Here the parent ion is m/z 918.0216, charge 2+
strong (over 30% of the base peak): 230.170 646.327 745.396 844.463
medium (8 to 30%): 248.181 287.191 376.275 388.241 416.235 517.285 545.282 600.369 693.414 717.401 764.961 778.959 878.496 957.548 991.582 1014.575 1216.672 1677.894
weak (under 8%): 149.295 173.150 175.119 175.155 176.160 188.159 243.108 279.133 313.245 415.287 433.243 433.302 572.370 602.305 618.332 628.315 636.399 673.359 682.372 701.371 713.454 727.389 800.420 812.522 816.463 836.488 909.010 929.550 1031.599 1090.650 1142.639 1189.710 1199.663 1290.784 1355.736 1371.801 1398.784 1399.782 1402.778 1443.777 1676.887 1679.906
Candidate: (+229.16)-GEETVVIGQGK(+229.16)PY [very high, 99%]
Modifications: a TMT 6/10/11-plex tag on the N-terminus and a TMT 6/10/11-plex tag on K11
Elemental formula: C77[13C]8H137N17[15N]2O25
Theoretical neutral mass: 1834.0242 Da
Intensity explained: 73%
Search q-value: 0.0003
Specificity: one end was not made by the enzyme
Order not shown by the fragments: P12-Y13
Identified fragments: 230.170 = whole tag, 243.108 = internal GQG, 279.133 = y2, 287.191 = b1, 388.241 = a2, 415.287 = internal GK(+229.16), 416.235 = b2, 517.285 = a3, 545.282 = b3, 600.369 = internal GQGK(+229.16), 618.332 = a4, 628.315 = b4-H2O, 636.399 = y3, 646.327 = b4, 693.414 = y4, 717.401 = a5, 727.389 = b5-H2O, 745.396 = b5, 778.959 = b11^2, 816.463 = a6, 844.463 = b6, 878.496 = y6, 909.010 = precursor-H2O^2, 929.550 = a7, 957.548 = b7, 991.582 = y7, 1014.575 = b8, 1090.650 = y8, 1142.639 = b9, 1189.710 = y9, 1199.663 = b10, 1290.784 = y10, 1402.778 = y11-NH3

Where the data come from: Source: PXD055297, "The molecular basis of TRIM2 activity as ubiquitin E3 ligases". Organisms in this study: Homo sapiens and Mus musculus. Experimental condition: method: TMT isobaric labelling, high pH reversed-phase fractionation, nanoLC-MS/MS DDA; fraction: fraction 10. Digestion was done with trypsin. The data were collected using HCD fragmentation.